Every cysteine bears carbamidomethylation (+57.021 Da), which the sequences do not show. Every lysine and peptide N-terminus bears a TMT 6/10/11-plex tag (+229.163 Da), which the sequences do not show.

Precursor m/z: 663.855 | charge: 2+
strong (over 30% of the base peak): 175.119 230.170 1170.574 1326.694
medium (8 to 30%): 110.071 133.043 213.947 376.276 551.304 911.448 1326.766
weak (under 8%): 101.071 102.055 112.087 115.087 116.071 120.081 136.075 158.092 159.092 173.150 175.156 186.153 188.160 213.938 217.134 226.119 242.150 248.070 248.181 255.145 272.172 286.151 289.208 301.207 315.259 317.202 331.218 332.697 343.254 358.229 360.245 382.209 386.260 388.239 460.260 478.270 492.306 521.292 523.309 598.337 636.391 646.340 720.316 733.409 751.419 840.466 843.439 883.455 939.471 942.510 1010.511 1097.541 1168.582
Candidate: SAYLSCLQR
Confidence: almost certain
Mods: only the fixed ones | Calculated mass: 1325.6965 Da | Cleavages seen: 6 of 8 | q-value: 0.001 | Source protein: Coiled-coil domain-containing protein 127 (CCDC127, Q96BQ5) | Species: Homo sapiens | Measured neutral mass: 1325.695 Da | Residues the ladder does not order: L4-S5, L7-Q8
Ion assignments:
m/z 101.071: Q immonium
m/z 112.087: R-NH3 immonium
m/z 133.043: C(cam) immonium
m/z 136.075: Y immonium
m/z 158.092: y1-NH3
m/z 175.119: y1
m/z 230.170: cleaved tag
m/z 286.151: y2-NH3
m/z 289.208: a1
m/z 317.202: b1
m/z 360.245: a2
m/z 388.239: b2
m/z 523.309: a3
m/z 551.304: b3
m/z 733.409: b5-H2O
m/z 751.419: b5
m/z 883.455: a6
m/z 911.448: b6
m/z 939.471: y7
m/z 1010.511: y8

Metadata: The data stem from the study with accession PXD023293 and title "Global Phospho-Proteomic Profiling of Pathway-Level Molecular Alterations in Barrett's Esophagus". Sampled organism(s): Homo sapiens. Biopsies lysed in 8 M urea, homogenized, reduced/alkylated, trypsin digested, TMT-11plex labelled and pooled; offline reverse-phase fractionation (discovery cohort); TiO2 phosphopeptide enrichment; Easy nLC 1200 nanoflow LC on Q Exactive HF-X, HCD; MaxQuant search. Experimental condition: material: esophageal biopsy; multiplexed: Barrett's esophagus, paired adjacent normal and non-Barrett's control biopsies. enzyme=trypsin. Which instrument? Q Exactive HF-X. The software merged each recognised isotope cluster into one peak at charge 1.